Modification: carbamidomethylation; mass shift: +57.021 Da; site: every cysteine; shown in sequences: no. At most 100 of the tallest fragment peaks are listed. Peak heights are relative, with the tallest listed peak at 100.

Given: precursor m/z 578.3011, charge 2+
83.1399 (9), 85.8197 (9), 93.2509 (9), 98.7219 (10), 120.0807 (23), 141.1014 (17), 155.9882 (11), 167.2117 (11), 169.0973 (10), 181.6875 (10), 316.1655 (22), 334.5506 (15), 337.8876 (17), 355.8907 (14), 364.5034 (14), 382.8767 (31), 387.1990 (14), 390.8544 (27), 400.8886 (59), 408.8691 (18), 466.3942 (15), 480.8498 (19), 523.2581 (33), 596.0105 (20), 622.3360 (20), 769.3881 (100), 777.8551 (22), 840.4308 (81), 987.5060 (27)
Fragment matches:
523.2581 y4
622.3360 y5 +V
769.3881 y6 +F
840.4308 y7 +A
987.5060 y8 +F
169.0973 b2 +AP
316.1655 b3 +F
387.1990 b4 +A
141.1014 a2
120.0807 immonium F
Putative peptide: APFAFVSFNR
Estimated probability: 99%
PTMs: none
Formula: C56H78N14O13
Calculated monoisotopic mass: 1154.5873 Da
Precursor error: +0.3 ppm
Share of listed intensity explained: 51%
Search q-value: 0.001
Measured neutral mass: 1154.588 Da

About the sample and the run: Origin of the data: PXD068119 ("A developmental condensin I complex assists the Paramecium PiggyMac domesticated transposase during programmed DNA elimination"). The specimen is from Paramecium tetraurelia. Proximity-labelled proteins separated in gel; plugs destained, reduced (DTT), alkylated (IAA), trypsin digested, ZipTip desalted; nano-LC C18 98-min gradient on Q Exactive Plus, positive mode, Top20 HCD DDA. Proteolysis was carried out with trypsin.